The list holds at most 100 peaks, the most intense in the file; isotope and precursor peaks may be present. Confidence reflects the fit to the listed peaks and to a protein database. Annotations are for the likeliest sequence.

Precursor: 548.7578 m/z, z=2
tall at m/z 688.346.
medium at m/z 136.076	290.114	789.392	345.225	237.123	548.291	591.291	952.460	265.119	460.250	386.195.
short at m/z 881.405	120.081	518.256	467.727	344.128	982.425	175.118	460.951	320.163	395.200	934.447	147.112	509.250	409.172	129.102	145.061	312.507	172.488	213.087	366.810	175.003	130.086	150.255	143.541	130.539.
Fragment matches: 136.076 [immonium Y], 145.061 [b2], 237.123 [int YT-CO], 265.119 [int YT], 290.114 [b3-H2O], 386.195 [y7-H2O^2+], 395.200 [y7^2+], 409.172 [b4], 467.727 [y8-H2O^2+], 591.291 [y5], 688.346 [y6], 789.392 [y7], 934.447 [y8-H2O], 952.460 [y8]
Ranking:
- GSYTPNKMAQ: likely, 80%
Measured neutral mass: 1095.501 Da

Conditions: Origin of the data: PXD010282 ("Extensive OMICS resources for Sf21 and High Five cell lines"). Species listed for the study: Spodoptera frugiperda and Trichoplusia ni. Proteogenomic resource study building genome assemblies and gene predictions for the insect cell lines Sf21 (Spodoptera frugiperda) and High Five (Trichoplusia ni). Deep proteomes of each cell line were acquired to validate predicted genes; there is no experimental treatment. The sample: strain: High Five; material: cells; extract: tryptic peptides, high pH reversed-phase prefractionated; method: MaxQuant Andromeda peak list, HCD FTMS. Proteolysis was carried out with trypsin. The peak lists were processed by MaxQuant, which moves fragments of known charge to their 1+ m/z.